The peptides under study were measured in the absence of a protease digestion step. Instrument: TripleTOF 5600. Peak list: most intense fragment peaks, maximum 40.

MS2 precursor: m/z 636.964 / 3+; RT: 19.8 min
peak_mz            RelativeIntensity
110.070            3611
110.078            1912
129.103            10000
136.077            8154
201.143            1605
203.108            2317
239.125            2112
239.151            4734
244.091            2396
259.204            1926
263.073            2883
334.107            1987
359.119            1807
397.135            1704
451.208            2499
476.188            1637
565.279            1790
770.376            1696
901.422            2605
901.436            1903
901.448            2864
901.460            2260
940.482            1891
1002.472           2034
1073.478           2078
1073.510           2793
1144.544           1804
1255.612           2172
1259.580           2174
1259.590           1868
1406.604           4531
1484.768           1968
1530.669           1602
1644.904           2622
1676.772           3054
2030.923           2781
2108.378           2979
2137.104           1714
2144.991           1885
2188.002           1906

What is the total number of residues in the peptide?
It has 17 residues.

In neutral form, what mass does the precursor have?
By the relation M = (m/z − 1.00728) × 3, M is 1907.870 Da.

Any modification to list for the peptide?
Yes, list oxidation on M12.

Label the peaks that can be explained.
244.091 [b2]; 359.119 [b3]; 901.422 [b7]; 451.208 [b7 2+]; 1002.472 [b8]; 1073.510 [b9]; 1144.544 [b10]; 1259.580 [b11]; 1406.604 [b12]; 1676.772 [b15]; 1530.669 [b14-H2O]; 334.107 [internal-ADM[+15.9949]]

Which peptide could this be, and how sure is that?
NEDLRSWTAADM[+15.9949]AAQIT
Reliability: confident, 99%

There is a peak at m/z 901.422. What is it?
What appears at m/z 901.422 is b7, namely the first 7 residues (NEDLRSW), charge 1+.

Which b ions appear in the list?
b2, b3, b7, b8, b9, b10, b11, b12 and b15.